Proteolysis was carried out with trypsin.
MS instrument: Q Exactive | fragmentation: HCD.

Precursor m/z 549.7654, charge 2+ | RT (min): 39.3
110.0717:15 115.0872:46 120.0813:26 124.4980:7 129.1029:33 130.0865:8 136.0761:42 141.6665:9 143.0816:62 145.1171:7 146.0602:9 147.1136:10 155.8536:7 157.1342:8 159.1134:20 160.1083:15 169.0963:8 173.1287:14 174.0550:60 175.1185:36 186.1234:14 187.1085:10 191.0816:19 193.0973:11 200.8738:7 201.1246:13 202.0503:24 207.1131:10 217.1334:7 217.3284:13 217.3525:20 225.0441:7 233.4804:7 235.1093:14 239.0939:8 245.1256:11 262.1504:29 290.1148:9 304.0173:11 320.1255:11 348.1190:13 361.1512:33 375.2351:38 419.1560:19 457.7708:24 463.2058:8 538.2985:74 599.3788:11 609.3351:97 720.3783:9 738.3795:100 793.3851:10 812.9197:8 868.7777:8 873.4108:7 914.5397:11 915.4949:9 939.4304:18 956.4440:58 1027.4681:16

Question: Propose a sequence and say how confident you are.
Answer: AAW[+31.9898]EAYLSR, highly likely

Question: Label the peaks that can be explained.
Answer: 115.0872 a2 | 136.0761 Imm-Y | 143.0816 b2 | 173.1287 int(LS-28) | 175.1185 y1 | 201.1246 int(LS) | 207.1131 int(AY-28) | 235.1093 int(AY) | 245.1256 y2-17 | 262.1504 y2 | 290.1148 int(AW[+31.9898]) | 320.1255 int(W[+31.9898]E-28) | 348.1190 int(W[+31.9898]E) | 361.1512 b3 | 375.2351 y3 | 419.1560 int(AW[+31.9898]E) | 538.2985 y4 | 609.3351 y5 | 738.3795 y6 | 939.4304 y7-17 | 956.4440 y7

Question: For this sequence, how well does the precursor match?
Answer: Calculated m/z 549.7644 implies an error of +1.9 ppm.

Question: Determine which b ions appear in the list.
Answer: b2 and b3.